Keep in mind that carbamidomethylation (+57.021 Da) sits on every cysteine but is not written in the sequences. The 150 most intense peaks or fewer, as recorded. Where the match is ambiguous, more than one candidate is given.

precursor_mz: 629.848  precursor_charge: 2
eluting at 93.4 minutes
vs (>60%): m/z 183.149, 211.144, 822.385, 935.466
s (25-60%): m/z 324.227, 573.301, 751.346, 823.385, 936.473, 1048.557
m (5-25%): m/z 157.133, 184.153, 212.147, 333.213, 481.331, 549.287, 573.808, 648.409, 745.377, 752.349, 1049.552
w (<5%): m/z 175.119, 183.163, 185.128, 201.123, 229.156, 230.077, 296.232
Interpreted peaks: 333.213 [y3], 549.287 [y5], 751.346 [y7], 822.385 [y8], 935.466 [y9], 1048.557 [y10], 573.301 [y11^2+], 211.144 [b2], 324.227 [b3], 229.156 [y2-NH3], 183.149 [a2], 296.232 [a3], 157.133 [internal-IA-CO], 185.128 [internal-IA], 184.153 [a2 M+1], 212.147 [b2 M+1], 573.808 [y11^2+ M+1], 752.349 [y7 M+1], 823.385 [y8 M+1], 936.473 [y9 M+1], 1049.552 [y10 M+1]
Candidate: IPLIASDTDSVK
Match confidence: secure
Alternative assignments: none
Elemental formula: C55H95N13O20
Explained intensity: 94%
Cleavages seen: 7 of 11
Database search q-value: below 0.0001
Species: Pseudomonas aeruginosa

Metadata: The sample was sourced from Pseudomonas aeruginosa PAO1. Sample details: material: cells; medium: M9 minimal medium; time: 16 h (mid-log phase). The digest was prepared with trypsin. Which instrument? Q Exactive.